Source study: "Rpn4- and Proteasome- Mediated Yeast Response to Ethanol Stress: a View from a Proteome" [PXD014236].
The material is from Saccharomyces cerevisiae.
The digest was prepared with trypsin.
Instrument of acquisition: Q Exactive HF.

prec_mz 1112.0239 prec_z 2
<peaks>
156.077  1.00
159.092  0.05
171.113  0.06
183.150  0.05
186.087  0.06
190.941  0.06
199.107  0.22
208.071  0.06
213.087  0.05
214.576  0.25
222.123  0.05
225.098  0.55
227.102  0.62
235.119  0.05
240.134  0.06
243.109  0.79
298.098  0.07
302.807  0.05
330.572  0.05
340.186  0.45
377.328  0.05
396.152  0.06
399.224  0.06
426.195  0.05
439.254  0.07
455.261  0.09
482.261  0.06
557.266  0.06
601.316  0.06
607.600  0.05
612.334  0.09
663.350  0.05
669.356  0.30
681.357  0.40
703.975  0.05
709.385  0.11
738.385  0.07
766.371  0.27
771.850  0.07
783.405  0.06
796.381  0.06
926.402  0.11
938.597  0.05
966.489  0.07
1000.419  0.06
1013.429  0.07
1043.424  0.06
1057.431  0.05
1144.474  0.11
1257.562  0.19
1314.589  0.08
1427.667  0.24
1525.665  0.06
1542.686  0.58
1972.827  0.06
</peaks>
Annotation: {"156.077": "y1 +H", "243.109": "y2 +S", "455.261": "y4 +IV", "681.357": "y6 +PE", "796.381": "y7 +D", "966.489": "y9 +GL", "766.371": "b6", "926.402": "b7 +C[Carbamidomethyl]", "1013.429": "b8 +S", "1144.474": "b9 +M", "1257.562": "b10 +L", "1314.589": "b11 +G", "1427.667": "b12 +L", "1542.686": "b13 +D", "771.850": "b13^2+", "225.098": "y2-18", "663.350": "y6-18", "240.134": "b2-18", "482.261": "b4-18", "1525.665": "b13-17", "171.113": "internal LG", "199.107": "internal PE-28", "213.087": "internal DP", "227.102": "internal PE", "298.098": "internal HC[Carbamidomethyl]", "340.186": "internal PEI", "396.152": "internal EEH", "399.224": "internal LGLD", "439.254": "internal PEIV"}
Best candidate: KEIEEHC[Carbamidomethyl]SMLGLDPEIVSH (prob. 0.99)
PTMs: carbamidomethylation on C7 | Formula: C94H151N25O33S2 | Theoretical neutral mass: 2222.0348 Da | Precursor error: -0.7 ppm | Intensity explained: 77% | Bond coverage: 11 of 18 | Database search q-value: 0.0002 | Protein: Elongation factor 3A (YEF3, P16521) | Protein's organism: Saccharomyces cerevisiae | Measured neutral mass: 2222.033 Da | Stretches of unproven order: K1-H6, P14-E15, I16-V17